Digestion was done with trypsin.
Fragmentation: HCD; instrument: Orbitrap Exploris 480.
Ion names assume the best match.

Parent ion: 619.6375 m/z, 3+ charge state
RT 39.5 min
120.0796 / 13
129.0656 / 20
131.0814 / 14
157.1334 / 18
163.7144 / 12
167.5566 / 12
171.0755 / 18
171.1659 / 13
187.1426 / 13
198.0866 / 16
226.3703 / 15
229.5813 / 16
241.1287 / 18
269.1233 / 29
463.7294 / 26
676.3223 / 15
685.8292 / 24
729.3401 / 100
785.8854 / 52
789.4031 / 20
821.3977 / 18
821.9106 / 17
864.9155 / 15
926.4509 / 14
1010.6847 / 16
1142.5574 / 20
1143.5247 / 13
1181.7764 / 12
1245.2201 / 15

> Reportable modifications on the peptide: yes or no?
The answer is no.

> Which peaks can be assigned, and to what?
mz,ion
676.3223,y6
789.4031,y7
926.4509,y8
463.7294,y8++
1142.5574,y10
685.8292,y12++
729.3401,y13++
785.8854,y14++
821.3977,y15++
864.9155,y16++
129.0656,b2
198.0866,b3-H2O
269.1233,b4-H2O

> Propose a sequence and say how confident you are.
#1 GASAISDLSEHIDSAVER (confidence 0.99)

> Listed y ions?
y6, y7, y8, y10, y12, y13, y14, y15 and y16.

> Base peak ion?
Ion y13++ is the peak at m/z 729.3401: the last 13 residues (SDLSEHIDSAVER), charge 2+.

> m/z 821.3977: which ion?
Ion: y15++. m/z: 821.3977. Corresponds to the last 15 residues (AISDLSEHIDSAVER), charge 2+.